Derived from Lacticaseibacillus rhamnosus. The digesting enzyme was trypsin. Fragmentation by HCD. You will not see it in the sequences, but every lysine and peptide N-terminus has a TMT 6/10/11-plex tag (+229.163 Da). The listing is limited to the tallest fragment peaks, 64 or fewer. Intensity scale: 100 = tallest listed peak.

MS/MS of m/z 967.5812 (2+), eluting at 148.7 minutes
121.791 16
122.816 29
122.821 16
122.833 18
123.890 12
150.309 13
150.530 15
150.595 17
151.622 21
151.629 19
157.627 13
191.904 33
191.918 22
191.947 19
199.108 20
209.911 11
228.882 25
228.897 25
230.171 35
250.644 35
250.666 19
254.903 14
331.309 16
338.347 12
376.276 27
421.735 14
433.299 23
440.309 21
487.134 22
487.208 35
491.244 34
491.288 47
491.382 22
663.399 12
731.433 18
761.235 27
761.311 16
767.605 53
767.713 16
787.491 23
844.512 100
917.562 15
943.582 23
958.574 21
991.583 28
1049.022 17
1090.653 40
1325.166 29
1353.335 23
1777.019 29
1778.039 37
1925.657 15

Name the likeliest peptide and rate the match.
1. PIGSFLFVGPTGVGK: 99%

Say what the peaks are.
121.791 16 unassigned
122.816 29 unassigned
122.821 16 unassigned
122.833 18 unassigned
123.890 12 unassigned
150.309 13 unassigned
150.530 15 unassigned
150.595 17 unassigned
151.622 21 unassigned
151.629 19 unassigned
157.627 13 unassigned
191.904 33 unassigned
191.918 22 unassigned
191.947 19 unassigned
199.108 20 unassigned
209.911 11 unassigned
228.882 25 unassigned
228.897 25 unassigned
230.171 35 intact tag
250.644 35 unassigned
250.666 19 unassigned
254.903 14 unassigned
331.309 16 unassigned
338.347 12 unassigned
376.276 27 y1
421.735 14 unassigned
433.299 23 y2
440.309 21 b2
487.134 22 unassigned
487.208 35 unassigned
491.244 34 unassigned
491.288 47 unassigned
491.382 22 unassigned
663.399 12 unassigned
731.433 18 b5
761.235 27 unassigned
761.311 16 unassigned
767.605 53 unassigned
767.713 16 unassigned
787.491 23 y6
844.512 100 b6
917.562 15 unassigned
943.582 23 y8
958.574 21 precursor-H2O++
991.583 28 b7
1049.022 17 unassigned
1090.653 40 b8
1325.166 29 unassigned
1353.335 23 unassigned
1777.019 29 unassigned
1778.039 37 unassigned
1925.657 15 unassigned

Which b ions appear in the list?
b2, b5, b6, b7 and b8.

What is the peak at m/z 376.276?
Peak m/z 376.276 -> y1: the last residue (K), charge 1+.